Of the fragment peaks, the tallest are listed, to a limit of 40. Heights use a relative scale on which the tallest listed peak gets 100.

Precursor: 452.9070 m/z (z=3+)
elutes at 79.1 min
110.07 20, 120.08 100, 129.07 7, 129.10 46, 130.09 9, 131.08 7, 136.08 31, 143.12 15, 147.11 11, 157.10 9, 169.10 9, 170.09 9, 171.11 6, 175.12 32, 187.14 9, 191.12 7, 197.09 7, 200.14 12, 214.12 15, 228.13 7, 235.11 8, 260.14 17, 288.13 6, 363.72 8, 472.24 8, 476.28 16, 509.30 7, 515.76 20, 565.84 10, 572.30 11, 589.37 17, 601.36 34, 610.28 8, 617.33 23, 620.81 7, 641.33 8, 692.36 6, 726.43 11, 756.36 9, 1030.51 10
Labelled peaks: imm(H) at 110.07 | y1 at 175.12 | b2-NH3 at 197.09 | b2 at 214.12 | y6++ at 363.72 | y8++ at 472.24 | y4 at 476.28 | y9++ at 515.76 | y10++ at 572.30 | y5 at 589.37 | y11-NH3++ at 620.81 | y6 at 726.43 | y9 at 1030.51
Best candidate: VNLSGC[Carbamidomethyl]HLTSLR [high, 99%]
Mods: carbamidomethylation on C6; Calculated mass: 1355.6980 Da; Explained intensity: 30%; Cleavages seen: 7 of 11; Source protein: F-box/LRR-repeat protein 18 (FBXL18, Q96ME1); Observed mass: 1355.699 Da

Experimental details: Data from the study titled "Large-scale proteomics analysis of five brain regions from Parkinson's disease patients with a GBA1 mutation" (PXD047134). Source organism: Homo sapiens. Enzymatic digestion was performed using trypsin. These are HCD spectra acquired on Q Exactive HF.